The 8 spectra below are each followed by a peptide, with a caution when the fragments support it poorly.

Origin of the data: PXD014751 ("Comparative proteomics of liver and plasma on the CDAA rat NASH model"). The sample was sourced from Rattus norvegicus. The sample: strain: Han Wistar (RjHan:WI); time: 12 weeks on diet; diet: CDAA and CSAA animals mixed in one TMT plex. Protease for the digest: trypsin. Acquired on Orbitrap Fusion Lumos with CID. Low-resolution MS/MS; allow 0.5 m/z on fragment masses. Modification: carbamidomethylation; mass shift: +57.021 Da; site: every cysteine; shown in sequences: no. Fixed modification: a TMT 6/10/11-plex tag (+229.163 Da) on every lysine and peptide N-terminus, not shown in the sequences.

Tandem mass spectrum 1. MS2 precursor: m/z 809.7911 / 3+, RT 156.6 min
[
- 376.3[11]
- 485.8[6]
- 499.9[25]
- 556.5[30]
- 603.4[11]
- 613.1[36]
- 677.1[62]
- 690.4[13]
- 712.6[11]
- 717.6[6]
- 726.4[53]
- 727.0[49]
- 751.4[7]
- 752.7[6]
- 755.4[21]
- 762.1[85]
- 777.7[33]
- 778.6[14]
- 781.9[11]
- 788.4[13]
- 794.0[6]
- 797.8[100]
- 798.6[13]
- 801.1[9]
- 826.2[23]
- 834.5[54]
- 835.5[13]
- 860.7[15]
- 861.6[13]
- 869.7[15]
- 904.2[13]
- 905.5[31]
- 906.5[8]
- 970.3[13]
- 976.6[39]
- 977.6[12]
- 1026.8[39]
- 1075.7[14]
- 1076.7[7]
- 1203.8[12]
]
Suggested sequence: TGSTEVGHLIQVAAGSSNLK 99%
Formula: C99[13C]8H181N27[15N]2O34; Calculated mass: 2426.3535 Da; Mass error: -0.8 ppm; Intensity explained: 84%; Bond coverage: 12 of 19
Annotated peaks:
[
- 376.3[11] y1
- 485.8[6] ?
- 499.9[25] b8++
- 556.5[30] b9++
- 603.4[11] y3
- 613.1[36] b10++
- 677.1[62] b11++
- 690.4[13] y4
- 712.6[11] ?
- 717.6[6] b12-H2O++
- 726.4[53] b12++
- 727.0[49] ?
- 751.4[7] ?
- 752.7[6] ?
- 755.4[21] ?
- 762.1[85] b13++
- 777.7[33] y5
- 778.6[14] y5 isotope
- 781.9[11] ?
- 788.4[13] b14-H2O++
- 794.0[6] ?
- 797.8[100] b14++
- 798.6[13] ?
- 801.1[9] ?
- 826.2[23] b15++
- 834.5[54] y6
- 835.5[13] y6 isotope
- 860.7[15] b16-H2O++
- 861.6[13] ?
- 869.7[15] b16++
- 904.2[13] b17-H2O++
- 905.5[31] y7
- 906.5[8] y7 isotope
- 970.3[13] b18++
- 976.6[39] y8
- 977.6[12] y8 isotope
- 1026.8[39] b19++
- 1075.7[14] y9
- 1076.7[7] y9 isotope
- 1203.8[12] y10
]

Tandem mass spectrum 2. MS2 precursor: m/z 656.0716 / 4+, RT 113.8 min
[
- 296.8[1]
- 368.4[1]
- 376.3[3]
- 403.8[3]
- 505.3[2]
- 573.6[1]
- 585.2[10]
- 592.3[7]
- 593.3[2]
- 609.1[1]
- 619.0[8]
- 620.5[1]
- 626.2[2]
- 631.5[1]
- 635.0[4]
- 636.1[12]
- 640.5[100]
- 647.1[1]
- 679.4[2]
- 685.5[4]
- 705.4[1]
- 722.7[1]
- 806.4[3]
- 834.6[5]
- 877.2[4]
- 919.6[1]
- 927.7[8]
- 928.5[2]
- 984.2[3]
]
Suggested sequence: YTMGDAPDYDRSQWLSEK with an M+1 precursor 80%; else something unlisted 20%
Annotated peaks:
[
- 296.8[1] ?
- 368.4[1] ?
- 376.3[3] y1
- 403.8[3] ?
- 505.3[2] ?
- 573.6[1] ?
- 585.2[10] y12+++
- 592.3[7] y3
- 593.3[2] y3 isotope
- 609.1[1] ?
- 619.0[8] ?
- 620.5[1] ?
- 626.2[2] ?
- 631.5[1] ?
- 635.0[4] ?
- 636.1[12] ?
- 640.5[100] ?
- 647.1[1] ?
- 679.4[2] ?
- 685.5[4] ?
- 705.4[1] ?
- 722.7[1] ?
- 806.4[3] ?
- 834.6[5] ?
- 877.2[4] y12++
- 919.6[1] ?
- 927.7[8] ?
- 928.5[2] ?
- 984.2[3] ?
]

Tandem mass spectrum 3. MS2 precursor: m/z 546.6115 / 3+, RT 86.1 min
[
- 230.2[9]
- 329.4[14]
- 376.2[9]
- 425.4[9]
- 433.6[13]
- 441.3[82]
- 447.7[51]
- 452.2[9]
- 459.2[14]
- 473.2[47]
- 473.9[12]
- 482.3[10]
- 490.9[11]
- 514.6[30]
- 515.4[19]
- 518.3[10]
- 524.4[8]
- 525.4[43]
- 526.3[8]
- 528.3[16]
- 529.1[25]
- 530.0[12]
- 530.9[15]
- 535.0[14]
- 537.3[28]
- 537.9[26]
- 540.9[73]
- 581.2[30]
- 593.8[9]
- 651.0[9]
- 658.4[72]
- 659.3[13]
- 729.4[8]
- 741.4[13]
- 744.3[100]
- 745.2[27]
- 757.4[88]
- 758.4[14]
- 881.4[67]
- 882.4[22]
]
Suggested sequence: VTNNVHYENYR 99%
Formula: C69[13C]4H109N20[15N]O22; Calculated mass: 1636.8161 Da; Mass error: -2.1 ppm; Intensity explained: 63%; Bond coverage: 7 of 10
Annotated peaks:
[
- 230.2[9] ?
- 329.4[14] b1
- 376.2[9] ?
- 425.4[9] ?
- 433.6[13] ?
- 441.3[82] y6++
- 447.7[51] b6++
- 452.2[9] y3
- 459.2[14] ?
- 473.2[47] ?
- 473.9[12] ?
- 482.3[10] ?
- 490.9[11] y7++
- 514.6[30] ?
- 515.4[19] ?
- 518.3[10] ?
- 524.4[8] ?
- 525.4[43] ?
- 526.3[8] ?
- 528.3[16] ?
- 529.1[25] ?
- 530.0[12] ?
- 530.9[15] ?
- 535.0[14] ?
- 537.3[28] ?
- 537.9[26] ?
- 540.9[73] prec-H2O+++
- 581.2[30] y4
- 593.8[9] b8++
- 651.0[9] b9++
- 658.4[72] b4
- 659.3[13] b4 isotope
- 729.4[8] ?
- 741.4[13] ?
- 744.3[100] y5
- 745.2[27] y5 isotope
- 757.4[88] b5
- 758.4[14] b5 isotope
- 881.4[67] y6
- 882.4[22] y6 isotope
]

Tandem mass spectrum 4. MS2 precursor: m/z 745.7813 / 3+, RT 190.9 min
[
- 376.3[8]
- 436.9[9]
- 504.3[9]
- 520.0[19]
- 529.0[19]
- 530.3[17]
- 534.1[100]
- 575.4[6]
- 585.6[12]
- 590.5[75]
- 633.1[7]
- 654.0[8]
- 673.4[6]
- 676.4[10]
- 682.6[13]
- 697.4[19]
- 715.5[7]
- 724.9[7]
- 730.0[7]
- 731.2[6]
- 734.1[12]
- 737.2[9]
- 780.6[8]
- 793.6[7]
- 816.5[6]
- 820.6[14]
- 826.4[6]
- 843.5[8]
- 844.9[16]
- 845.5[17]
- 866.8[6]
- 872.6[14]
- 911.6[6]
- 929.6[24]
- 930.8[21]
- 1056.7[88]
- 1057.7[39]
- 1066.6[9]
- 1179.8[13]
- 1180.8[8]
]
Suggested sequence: LQMITIHLPSPVTAQK 99%
Formula: C96[13C]8H177N23[15N]2O26S; Calculated mass: 2234.3226 Da; Mass error: -0.3 ppm; Intensity explained: 78%; Bond coverage: 10 of 15
Annotated peaks:
[
- 376.3[8] y1
- 436.9[9] y6++
- 504.3[9] y2
- 520.0[19] y8-H2O++
- 529.0[19] y8++
- 530.3[17] ?
- 534.1[100] b7++
- 575.4[6] y3
- 585.6[12] y9++
- 590.5[75] b8++
- 633.1[7] ?
- 654.0[8] y10++
- 673.4[6] b10-H2O++
- 676.4[10] y4
- 682.6[13] b10++
- 697.4[19] b4-H2O
- 715.5[7] b4
- 724.9[7] ?
- 730.0[7] ?
- 731.2[6] ?
- 734.1[12] ?
- 737.2[9] ?
- 780.6[8] b12++
- 793.6[7] ?
- 816.5[6] b5
- 820.6[14] ?
- 826.4[6] ?
- 843.5[8] ?
- 844.9[16] ?
- 845.5[17] ?
- 866.8[6] b14++
- 872.6[14] y6
- 911.6[6] b6-H2O
- 929.6[24] b6
- 930.8[21] ?
- 1056.7[88] y8
- 1057.7[39] y8 isotope
- 1066.6[9] b7
- 1179.8[13] b8
- 1180.8[8] b8 isotope
]

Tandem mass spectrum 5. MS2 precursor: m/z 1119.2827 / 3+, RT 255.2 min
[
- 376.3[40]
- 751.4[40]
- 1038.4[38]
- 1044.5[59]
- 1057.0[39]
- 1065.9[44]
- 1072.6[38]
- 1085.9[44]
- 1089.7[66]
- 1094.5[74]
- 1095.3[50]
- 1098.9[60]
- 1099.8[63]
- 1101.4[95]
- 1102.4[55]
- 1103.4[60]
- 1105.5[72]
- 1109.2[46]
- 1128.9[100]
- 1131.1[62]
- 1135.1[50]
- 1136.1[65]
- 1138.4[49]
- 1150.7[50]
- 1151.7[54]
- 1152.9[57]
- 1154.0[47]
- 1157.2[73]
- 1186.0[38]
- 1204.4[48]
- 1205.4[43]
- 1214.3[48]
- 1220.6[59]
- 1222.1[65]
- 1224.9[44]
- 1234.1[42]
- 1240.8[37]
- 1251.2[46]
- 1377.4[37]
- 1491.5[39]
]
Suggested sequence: NVLIFDLGGGTFDVSILTIDDGIFEVK 60%; else something unlisted 40%
Annotated peaks:
[
- 376.3[40] y1 or y4++
- 751.4[40] y4
- 1038.4[38] ?
- 1044.5[59] b7
- 1057.0[39] ?
- 1065.9[44] ?
- 1072.6[38] ?
- 1085.9[44] ?
- 1089.7[66] ?
- 1094.5[74] ?
- 1095.3[50] ?
- 1098.9[60] ?
- 1099.8[63] y18++
- 1101.4[95] b8
- 1102.4[55] b8 isotope
- 1103.4[60] b19++
- 1105.5[72] ?
- 1109.2[46] ?
- 1128.9[100] ?
- 1131.1[62] ?
- 1135.1[50] ?
- 1136.1[65] ?
- 1138.4[49] ?
- 1150.7[50] ?
- 1151.7[54] y8 or b20-H2O++
- 1152.9[57] ?
- 1154.0[47] ?
- 1157.2[73] ?
- 1186.0[38] ?
- 1204.4[48] ?
- 1205.4[43] ?
- 1214.3[48] ?
- 1220.6[59] ?
- 1222.1[65] ?
- 1224.9[44] ?
- 1234.1[42] ?
- 1240.8[37] ?
- 1251.2[46] ?
- 1377.4[37] ?
- 1491.5[39] ?
]

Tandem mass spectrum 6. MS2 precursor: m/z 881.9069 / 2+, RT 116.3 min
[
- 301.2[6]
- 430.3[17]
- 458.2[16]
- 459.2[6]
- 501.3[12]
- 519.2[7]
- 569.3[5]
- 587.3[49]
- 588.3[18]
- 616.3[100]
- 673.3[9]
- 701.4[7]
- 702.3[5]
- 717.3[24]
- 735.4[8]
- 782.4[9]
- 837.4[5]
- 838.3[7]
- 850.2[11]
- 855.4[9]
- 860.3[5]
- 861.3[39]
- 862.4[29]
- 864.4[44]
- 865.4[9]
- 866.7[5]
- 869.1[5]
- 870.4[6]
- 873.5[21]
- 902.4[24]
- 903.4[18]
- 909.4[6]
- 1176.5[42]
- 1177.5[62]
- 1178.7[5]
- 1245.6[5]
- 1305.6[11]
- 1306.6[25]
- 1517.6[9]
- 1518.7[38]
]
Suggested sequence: CENLDSLDEPDAR 99%
Formula: C68[13C]4H116N19[15N]O29S; Calculated mass: 1761.8042 Da; Mass error: -2.8 ppm; Intensity explained: 46%; Bond coverage: 5 of 12
Annotated peaks:
[
- 301.2[6] ?
- 430.3[17] ?
- 458.2[16] y4
- 459.2[6] y4 isotope
- 501.3[12] b2-H2O
- 519.2[7] b2
- 569.3[5] y5-H2O
- 587.3[49] y5
- 588.3[18] y5 isotope
- 616.3[100] b3-NH3
- 673.3[9] ?
- 701.4[7] ?
- 702.3[5] ?
- 717.3[24] ?
- 735.4[8] ?
- 782.4[9] ?
- 837.4[5] ?
- 838.3[7] ?
- 850.2[11] ?
- 855.4[9] ?
- 860.3[5] ?
- 861.3[39] b5
- 862.4[29] ?
- 864.4[44] ?
- 865.4[9] ?
- 866.7[5] ?
- 869.1[5] ?
- 870.4[6] ?
- 873.5[21] ?
- 902.4[24] y8
- 903.4[18] ?
- 909.4[6] ?
- 1176.5[42] b8
- 1177.5[62] ?
- 1178.7[5] ?
- 1245.6[5] ?
- 1305.6[11] b9
- 1306.6[25] ?
- 1517.6[9] b11
- 1518.7[38] ?
]

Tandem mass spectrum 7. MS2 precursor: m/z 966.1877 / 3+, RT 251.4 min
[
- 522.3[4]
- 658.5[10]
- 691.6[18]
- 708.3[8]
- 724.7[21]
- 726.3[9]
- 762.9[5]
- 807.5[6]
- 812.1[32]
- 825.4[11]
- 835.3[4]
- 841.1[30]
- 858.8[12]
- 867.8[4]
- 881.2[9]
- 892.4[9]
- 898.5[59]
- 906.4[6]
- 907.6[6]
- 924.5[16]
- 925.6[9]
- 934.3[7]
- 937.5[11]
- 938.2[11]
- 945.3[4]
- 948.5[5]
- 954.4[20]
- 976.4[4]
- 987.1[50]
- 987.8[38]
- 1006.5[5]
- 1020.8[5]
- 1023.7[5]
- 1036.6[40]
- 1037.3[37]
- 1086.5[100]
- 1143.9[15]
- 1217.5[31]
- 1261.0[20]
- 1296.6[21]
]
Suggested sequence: EAFQEALAAAGDKLVVVDFSATW 90%
Formula: C128[13C]8H208N28[15N]2O39; Calculated mass: 2895.5424 Da; Mass error: -0.4 ppm; Intensity explained: 48%; Bond coverage: 8 of 22
Annotated peaks:
[
- 522.3[4] ?
- 658.5[10] ?
- 691.6[18] ?
- 708.3[8] y6-H2O
- 724.7[21] ?
- 726.3[9] y6
- 762.9[5] ?
- 807.5[6] y7-H2O
- 812.1[32] ?
- 825.4[11] y7
- 835.3[4] ?
- 841.1[30] ?
- 858.8[12] ?
- 867.8[4] ?
- 881.2[9] b13++
- 892.4[9] ?
- 898.5[59] ?
- 906.4[6] y8-H2O
- 907.6[6] ?
- 924.5[16] y8
- 925.6[9] y8 isotope
- 934.3[7] ?
- 937.5[11] b14++
- 938.2[11] ?
- 945.3[4] ?
- 948.5[5] ?
- 954.4[20] ?
- 976.4[4] ?
- 987.1[50] b15++
- 987.8[38] ?
- 1006.5[5] ?
- 1020.8[5] ?
- 1023.7[5] ?
- 1036.6[40] b16++
- 1037.3[37] ?
- 1086.5[100] b17++
- 1143.9[15] b18++
- 1217.5[31] b19++
- 1261.0[20] ?
- 1296.6[21] b21++
]

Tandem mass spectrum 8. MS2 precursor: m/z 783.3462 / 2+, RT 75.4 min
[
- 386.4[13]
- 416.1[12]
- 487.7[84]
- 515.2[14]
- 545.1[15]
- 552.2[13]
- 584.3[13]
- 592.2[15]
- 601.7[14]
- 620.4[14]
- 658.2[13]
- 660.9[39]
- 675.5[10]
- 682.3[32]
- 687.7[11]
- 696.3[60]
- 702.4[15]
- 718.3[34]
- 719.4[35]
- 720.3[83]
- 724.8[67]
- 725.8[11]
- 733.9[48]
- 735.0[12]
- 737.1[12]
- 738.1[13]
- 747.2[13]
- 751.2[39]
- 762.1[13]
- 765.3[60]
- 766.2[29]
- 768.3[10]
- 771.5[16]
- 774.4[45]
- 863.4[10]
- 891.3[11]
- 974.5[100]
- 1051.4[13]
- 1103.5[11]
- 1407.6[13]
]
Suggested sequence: RECPSDECGAGV 99%
Formula: C58[13C]4H101N18[15N]O24S2; Calculated mass: 1564.6813 Da; Mass error: -2.2 ppm; Intensity explained: 46%; Bond coverage: 8 of 11
Annotated peaks:
[
- 386.4[13] b1
- 416.1[12] ?
- 487.7[84] b6++
- 515.2[14] b2
- 545.1[15] ?
- 552.2[13] ?
- 584.3[13] ?
- 592.2[15] y6
- 601.7[14] ?
- 620.4[14] ?
- 658.2[13] b3-NH3
- 660.9[39] b9++
- 675.5[10] b3
- 682.3[32] ?
- 687.7[11] ?
- 696.3[60] b10++
- 702.4[15] ?
- 718.3[34] ?
- 719.4[35] ?
- 720.3[83] ?
- 724.8[67] b11++
- 725.8[11] ?
- 733.9[48] ?
- 735.0[12] ?
- 737.1[12] ?
- 738.1[13] ?
- 747.2[13] ?
- 751.2[39] ?
- 762.1[13] ?
- 765.3[60] ?
- 766.2[29] ?
- 768.3[10] ?
- 771.5[16] ?
- 774.4[45] prec-H2O++
- 863.4[10] ?
- 891.3[11] y9
- 974.5[100] b6
- 1051.4[13] y10
- 1103.5[11] b7
- 1407.6[13] ?
]